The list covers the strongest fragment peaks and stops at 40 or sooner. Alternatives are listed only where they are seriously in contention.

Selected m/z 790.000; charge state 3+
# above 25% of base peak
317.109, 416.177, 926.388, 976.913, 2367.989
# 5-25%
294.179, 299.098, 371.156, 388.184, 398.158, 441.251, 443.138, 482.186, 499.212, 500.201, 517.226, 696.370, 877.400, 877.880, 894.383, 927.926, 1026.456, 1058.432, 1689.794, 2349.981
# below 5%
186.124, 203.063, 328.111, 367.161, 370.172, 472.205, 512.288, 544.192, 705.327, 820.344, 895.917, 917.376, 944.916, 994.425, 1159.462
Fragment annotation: {"y2": 294.179, "y3": 441.251, "y4": 512.288, "y6": 696.370, "y12(2+)": 705.327, "y14(2+)": 820.344, "y16(2+)": 926.388, "y17(2+)": 976.913, "y18(2+)": 1026.456, "b2": 203.063, "b3": 317.109, "b4": 416.177, "b5": 517.226, "b10": 1058.432, "y16-H3PO4(2+)": 877.400, "y16-CH4SO(2+)": 894.383, "y16-H2O(2+)": 917.376, "y17-H3PO4(2+)": 927.926, "y17-CH4SO(2+)": 944.916, "b3-H2O": 299.098, "b5-H2O": 499.212, "b5-NH3": 500.201, "a4": 388.184, "p": 2367.989}
Possible sequences:
1. DSNVTPDDDVSGM(+15.99)RS(+79.97)PSAFFK - 0.80
2. DSNVTPDDDVS(+79.97)GM(+15.99)RSPSAFFK - 0.15
The fragments leave the site open.
Measured neutral mass: 2366.978 Da

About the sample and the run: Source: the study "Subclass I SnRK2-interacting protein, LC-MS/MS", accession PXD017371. This sample is of Arabidopsis thaliana origin. Experimental condition: material: seedlings, GFP immunoprecipitate; extract: anti-GFP co-immunoprecipitation. enzyme=trypsin. Analysis was carried out on TripleTOF 5600.